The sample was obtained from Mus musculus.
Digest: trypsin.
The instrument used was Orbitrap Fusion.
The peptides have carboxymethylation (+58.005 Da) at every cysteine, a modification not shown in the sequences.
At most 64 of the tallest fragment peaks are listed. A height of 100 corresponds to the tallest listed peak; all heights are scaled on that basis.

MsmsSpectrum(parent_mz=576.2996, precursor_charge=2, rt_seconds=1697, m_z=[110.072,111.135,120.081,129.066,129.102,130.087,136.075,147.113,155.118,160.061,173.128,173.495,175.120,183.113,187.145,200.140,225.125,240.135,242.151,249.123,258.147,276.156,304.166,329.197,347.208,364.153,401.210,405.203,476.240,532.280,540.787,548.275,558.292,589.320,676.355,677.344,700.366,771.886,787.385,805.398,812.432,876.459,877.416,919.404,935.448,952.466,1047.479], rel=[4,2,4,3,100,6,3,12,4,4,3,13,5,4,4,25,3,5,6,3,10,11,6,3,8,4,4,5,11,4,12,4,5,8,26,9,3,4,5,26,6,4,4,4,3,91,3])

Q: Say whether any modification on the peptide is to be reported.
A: No, none.

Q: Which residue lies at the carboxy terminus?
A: Lysine (K)

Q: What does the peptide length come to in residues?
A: Residues: 10.

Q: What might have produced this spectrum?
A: AKFESLAEEK [very strong]

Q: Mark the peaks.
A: 129.10 is y1-H2O, 952.47 is y8, 805.40 is y7, 200.14 is b2, 540.79 is y9++, 147.11 is y1, 476.24 is y4, 276.16 is y2, 258.15 is y2-H2O, 347.21 is b3, 589.32 is y5, 130.09 is y1-NH3, 405.20 is y3, 787.39 is y7-H2O, 364.15 is internal FES, 876.46 is b8, 120.08 is imm(F), 183.11 is b2-NH3, 935.45 is y8-NH3, 329.20 is b3-H2O

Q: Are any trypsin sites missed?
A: Yes, 1: after K2.

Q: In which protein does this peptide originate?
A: Hematopoietic lineage cell-specific protein (Hcls1, P49710), residues 240 to 249.

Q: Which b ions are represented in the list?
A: b2, b3 and b8.

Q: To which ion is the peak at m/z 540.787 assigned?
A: The peak at m/z 540.787 comes from y9++, that is, the last 9 residues (KFESLAEEK), charge 2+.